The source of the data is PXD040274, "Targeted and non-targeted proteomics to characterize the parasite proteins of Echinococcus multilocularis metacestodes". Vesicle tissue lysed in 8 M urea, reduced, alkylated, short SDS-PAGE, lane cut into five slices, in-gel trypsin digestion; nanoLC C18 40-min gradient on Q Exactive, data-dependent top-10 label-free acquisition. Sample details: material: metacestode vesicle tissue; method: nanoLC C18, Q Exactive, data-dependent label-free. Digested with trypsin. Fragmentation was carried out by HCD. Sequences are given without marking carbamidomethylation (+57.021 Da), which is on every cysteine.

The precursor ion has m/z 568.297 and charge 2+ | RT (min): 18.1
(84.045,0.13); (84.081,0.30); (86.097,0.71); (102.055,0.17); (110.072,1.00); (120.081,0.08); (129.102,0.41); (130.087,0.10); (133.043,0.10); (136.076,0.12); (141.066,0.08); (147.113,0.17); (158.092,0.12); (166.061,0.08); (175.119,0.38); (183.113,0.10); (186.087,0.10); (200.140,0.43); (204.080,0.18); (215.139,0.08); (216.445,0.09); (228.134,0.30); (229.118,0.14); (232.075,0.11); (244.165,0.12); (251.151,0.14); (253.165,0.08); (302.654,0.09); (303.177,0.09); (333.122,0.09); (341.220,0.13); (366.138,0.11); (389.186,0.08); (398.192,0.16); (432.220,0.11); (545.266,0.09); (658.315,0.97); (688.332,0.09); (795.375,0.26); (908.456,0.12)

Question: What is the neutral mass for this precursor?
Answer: The calculation (m/z − 1.00728) × 2 returns 1134.579 Da.

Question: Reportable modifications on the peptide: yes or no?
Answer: No modification to report.

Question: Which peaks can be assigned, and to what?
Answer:
* 175.12 = y1 +R
* 303.18 = y3 +AG
* 432.22 = y4 +E
* 658.32 = y6 +PE
* 795.38 = y7 +H
* 398.19 = y7++
* 908.46 = y8 +L
* 228.13 = b2 +NL
* 341.22 = b3 +L
* 158.09 = y1-NH3
* 389.19 = y7-H2O++
* 200.14 = a2
* 251.15 = int. LH
* 84.05 = imm(E-H2O)
* 86.10 = imm(L/I)
* 102.06 = imm(E)
* 110.07 = imm(H)

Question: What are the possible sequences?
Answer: {"NLLHPEEAGR": "almost certain"}

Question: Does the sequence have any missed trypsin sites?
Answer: Zero missed sites.

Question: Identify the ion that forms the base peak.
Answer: m/z 110.072: imm(H), the immonium ion of histidine.

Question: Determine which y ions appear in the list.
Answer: y1, y3, y4, y6, y7 and y8.